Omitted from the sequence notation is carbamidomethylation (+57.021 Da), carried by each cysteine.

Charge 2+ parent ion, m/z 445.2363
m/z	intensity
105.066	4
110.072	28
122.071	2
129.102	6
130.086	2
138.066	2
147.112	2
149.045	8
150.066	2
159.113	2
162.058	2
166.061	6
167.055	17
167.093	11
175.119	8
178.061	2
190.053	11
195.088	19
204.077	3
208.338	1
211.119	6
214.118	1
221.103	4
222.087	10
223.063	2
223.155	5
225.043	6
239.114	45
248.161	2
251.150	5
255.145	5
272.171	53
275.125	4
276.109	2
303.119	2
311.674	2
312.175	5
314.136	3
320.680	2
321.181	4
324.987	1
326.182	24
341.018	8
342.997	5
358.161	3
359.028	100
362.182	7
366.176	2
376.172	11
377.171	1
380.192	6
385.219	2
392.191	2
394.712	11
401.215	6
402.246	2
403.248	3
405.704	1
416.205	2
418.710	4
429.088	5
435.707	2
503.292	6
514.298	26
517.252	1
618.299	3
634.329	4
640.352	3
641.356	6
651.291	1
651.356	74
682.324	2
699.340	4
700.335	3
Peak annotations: 175.119 is y1 +R; 272.171 is y2 +P; 401.215 is y3 +E; 514.298 is y4 +I; 651.356 is y5 +H; 326.182 is y5 2+; 394.712 is y6 2+ +H; 239.114 is b2 +TH; 376.172 is b3 +H; 618.299 is b5 +IE; 255.145 is y2-NH3; 634.329 is y5-NH3; 221.103 is b2-H2O; 358.161 is b3-H2O; 211.119 is a2; 223.155 is internal HI-CO; 251.150 is internal HI; 275.125 is internal HH; 362.182 is internal HIE-H2O; 380.192 is internal HIE; 517.252 is internal HHIE; 110.072 is imm. H
Call: THHIEPR, 99%
Modified residues: none; Formula: C38H60N14O11; Theoretical neutral mass: 888.4566 Da; Mass error: +1.6 ppm; Explained intensity: 53%; Protein: Peroxisomal bifunctional enzyme (EHHADH, Q08426); Organism: Homo sapiens; Precursor neutral mass: 888.458 Da; Residues whose order the peaks leave open: none

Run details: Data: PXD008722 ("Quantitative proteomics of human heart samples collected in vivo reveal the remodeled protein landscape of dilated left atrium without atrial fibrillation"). Sampled organism(s): Homo sapiens. Conditions of this sample: material: right atrium biopsy; clinical group: mitral valve regurgitation; fraction: 7. Digestion protease: trypsin. Mass spectrometer: Q Exactive. Fragmentation method: HCD.